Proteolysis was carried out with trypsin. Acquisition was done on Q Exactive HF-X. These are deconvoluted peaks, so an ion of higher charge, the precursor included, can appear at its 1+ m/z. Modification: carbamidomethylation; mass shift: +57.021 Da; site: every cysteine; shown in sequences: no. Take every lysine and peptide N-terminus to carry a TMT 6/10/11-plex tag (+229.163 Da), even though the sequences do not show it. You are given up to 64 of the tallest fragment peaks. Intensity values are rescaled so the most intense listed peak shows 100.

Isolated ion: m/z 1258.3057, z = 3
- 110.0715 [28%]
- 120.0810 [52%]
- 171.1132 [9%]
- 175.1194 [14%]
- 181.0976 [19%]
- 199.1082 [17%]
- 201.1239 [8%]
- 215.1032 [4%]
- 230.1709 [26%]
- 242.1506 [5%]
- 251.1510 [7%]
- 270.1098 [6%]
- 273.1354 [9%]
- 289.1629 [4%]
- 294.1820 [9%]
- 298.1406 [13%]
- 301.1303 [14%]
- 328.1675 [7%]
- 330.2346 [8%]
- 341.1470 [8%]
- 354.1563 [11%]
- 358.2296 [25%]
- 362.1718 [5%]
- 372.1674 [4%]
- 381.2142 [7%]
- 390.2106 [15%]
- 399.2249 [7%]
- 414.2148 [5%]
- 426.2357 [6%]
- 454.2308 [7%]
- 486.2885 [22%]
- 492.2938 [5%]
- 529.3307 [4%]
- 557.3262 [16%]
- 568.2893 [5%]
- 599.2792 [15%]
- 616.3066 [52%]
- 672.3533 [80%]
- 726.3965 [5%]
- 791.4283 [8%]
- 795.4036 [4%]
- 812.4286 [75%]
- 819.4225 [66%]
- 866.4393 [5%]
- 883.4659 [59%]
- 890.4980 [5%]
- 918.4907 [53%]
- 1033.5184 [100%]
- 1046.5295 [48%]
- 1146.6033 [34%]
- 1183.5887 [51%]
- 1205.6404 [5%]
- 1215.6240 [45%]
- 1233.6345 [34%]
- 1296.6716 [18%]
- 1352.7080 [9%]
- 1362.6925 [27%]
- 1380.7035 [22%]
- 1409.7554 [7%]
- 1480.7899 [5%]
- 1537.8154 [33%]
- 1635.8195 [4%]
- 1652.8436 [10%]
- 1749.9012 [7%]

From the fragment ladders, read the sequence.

The neutral mass calculated from the precursor m/z 1258.3057 and charge 3+ is 3771.895 Da.

Reading the y ions from the C-terminus, with water plus a proton (19.018) as the start:
y1 175.1194: +156.1016 = R
y2 289.1629: +114.0435 = N
y3 390.2106: +101.0477 = T
y5 616.3066: +226.0960 = perhaps E + P (order unknown)
y7 812.4286: +196.1220 = perhaps P + V (order unknown)
y8 883.4659: +71.0373 = A
y9 1046.5295: +163.0636 = Y
y10 1183.5887: +137.0592 = H
y11 1296.6716: +113.0829 = L/I
y12 1409.7554: +113.0838 = L/I
y13 1480.7899: +71.0345 = A
y14 1537.8154: +57.0255 = G
y15 1652.8436: +115.0282 = perhaps D
y16 1749.9012: +97.0576 = P
Final y -> MH+: 2023.00 = a gap that this step does not resolve

Reading the b ions from the N-terminus, with a proton (1.007) as the start:
b1 358.2296: +357.2223 = Q with the terminal +229.16
b2 486.2885: +128.0589 = Q
b3 557.3262: +71.0377 = A
b4 672.3533: +115.0271 = D
b5 819.4225: +147.0692 = F
b6 918.4907: +99.0682 = V
b7 1033.5184: +115.0277 = D
b8 1146.6033: +113.0849 = L/I
b9 1233.6345: +87.0312 = S
b10 1380.7035: +147.0690 = F

From b 1380.7035, y 1749.9012 and the neutral mass: 643.31 = a gap that this step does not resolve

These singly charged ions give only part of the sequence: QQADFVDLSF[643.31]P[115.0282]GALLHYA[196.1220][226.0960]TNR. L is written for L/I.

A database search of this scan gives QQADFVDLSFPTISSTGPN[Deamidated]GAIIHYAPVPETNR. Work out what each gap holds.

643.31: PTISSTG, 643.318 by calculation
115.0282: N[Deamidated], 115.027 by calculation
196.1220: PV, 196.121 by calculation
226.0960: PE, 226.095 by calculation
Total: 3771.895 Da calculated, 3771.895 Da from the precursor.

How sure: 98%
Peaks accounted for: 1033.5184 is b7 | 672.3533 is b4 | 812.4286 is y7 | 819.4225 is b5 | 883.4659 is y8 | 918.4907 is b6 | 616.3066 is y5 | 120.0810 is F immonium | 1183.5887 is y10 | 1046.5295 is y9 | 1215.6240 is b9-H2O | 1233.6345 is b9 | 1146.6033 is b8 | 1537.8154 is y14 | 110.0715 is H immonium | 1362.6925 is b10-H2O | 230.1709 is tag ion | 358.2296 is b1 | 1380.7035 is b10 | 486.2885 is b2 | 181.0976 is int(PT-H2O) | 1296.6716 is y11 | 199.1082 is int(PT) | 557.3262 is b3 | 390.2106 is y3 | 599.2792 is y5-NH3 | 175.1194 is y1 | 301.1303 is int(HY) | 1652.8436 is y15 | 171.1132 is int(PT-CO) | 1352.7080 is a10 | 273.1354 is int(HY-CO) | 294.1820 is int(PVP) | 341.1470 is int(PN[Deamidated]GA) | 791.4283 is a5 | 201.1239 is int(LS) | 330.2346 is a1 | 399.2249 is int(PTIS) | 454.2308 is int(PN[Deamidated]GAI) | 1749.9012 is y16 | 251.1510 is int(IH) | 1409.7554 is y12 | 270.1098 is int(GPN[Deamidated]) | 890.4980 is a6 | 1480.7899 is y13 | 414.2148 is int(IHY) | 362.1718 is int(DFV) | 242.1506 is int(GAI) | 866.4393 is y8-NH3 | 1205.6404 is a9 | 795.4036 is y7-NH3 | 372.1674 is int(HYA) | 289.1629 is y2 | 215.1032 is int(VD) | 529.3307 is a3 | 1635.8195 is y15-NH3